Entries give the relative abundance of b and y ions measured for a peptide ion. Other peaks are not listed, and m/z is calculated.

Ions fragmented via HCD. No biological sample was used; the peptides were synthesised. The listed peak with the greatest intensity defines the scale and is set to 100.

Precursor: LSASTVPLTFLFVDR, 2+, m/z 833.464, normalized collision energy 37
m/z 1465.805 I 2 y13
m/z 1394.768 I 5 y12
m/z 1307.736 I 6 y11
m/z 1206.688 I 10 y10
m/z 1107.620 I 100 y9
m/z 1010.567 I 4 y8
m/z 897.483 I 8 y7
m/z 796.435 I 5 y6
m/z 649.367 I 4 y5
m/z 536.283 I 4 y4
m/z 389.214 I 3 y3
m/z 359.193 I 3 b4
m/z 290.146 I 2 y2
m/z 272.160 I 3 b3
m/z 201.123 I 11 b2
m/z 175.119 I 32 y1

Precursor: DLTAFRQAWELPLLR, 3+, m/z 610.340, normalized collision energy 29
m/z 1331.674 I 2 b11
m/z 1218.590 I 8 b10
m/z 1089.548 I 4 b9
m/z 997.583 I 1 y8
m/z 926.546 I 7 y7
m/z 903.468 I 11 b8
m/z 832.431 I 2 b7
m/z 800.952 I 100 y13++
m/z 750.428 I 40 y12++
m/z 740.466 I 20 y6
m/z 714.909 I 29 y11++
m/z 704.373 I 2 b6
m/z 641.375 I 5 y10++
m/z 611.424 I 19 y5
m/z 609.799 I 4 b10++
m/z 545.277 I 2 b9++
m/z 498.340 I 52 y4
m/z 452.238 I 2 b8++
m/z 401.287 I 2 y3
m/z 330.166 I 6 b3
m/z 306.216 I 2 y5++
m/z 288.203 I 1 y2
m/z 249.674 I 10 y4++
m/z 229.118 I 19 b2
m/z 175.119 I 4 y1

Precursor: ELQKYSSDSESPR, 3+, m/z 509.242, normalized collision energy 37
m/z 1155.528 I 1 y10
m/z 1027.433 I 29 y9
m/z 864.369 I 29 y8
m/z 777.337 I 25 y7
m/z 690.305 I 39 y6
m/z 662.351 I 2 b5
m/z 578.267 I 10 y10++
m/z 575.278 I 100 y5
m/z 488.246 I 52 y4
m/z 359.204 I 97 y3
m/z 272.172 I 32 y2
m/z 243.134 I 3 b2
m/z 175.119 I 25 y1
m/z 136.589 I 4 y2++

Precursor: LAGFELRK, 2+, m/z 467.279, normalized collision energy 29
m/z 820.468 I 47 y7
m/z 787.446 I 1 b7
m/z 749.430 I 100 y6
m/z 692.409 I 13 y5
m/z 545.341 I 22 y4
m/z 416.298 I 14 y3
m/z 410.737 I 49 y7++
m/z 375.219 I 39 y6++
m/z 346.708 I 6 y5++
m/z 303.214 I 3 y2
m/z 273.174 I 1 y4++
m/z 242.150 I 9 b3
m/z 185.128 I 33 b2
m/z 147.113 I 4 y1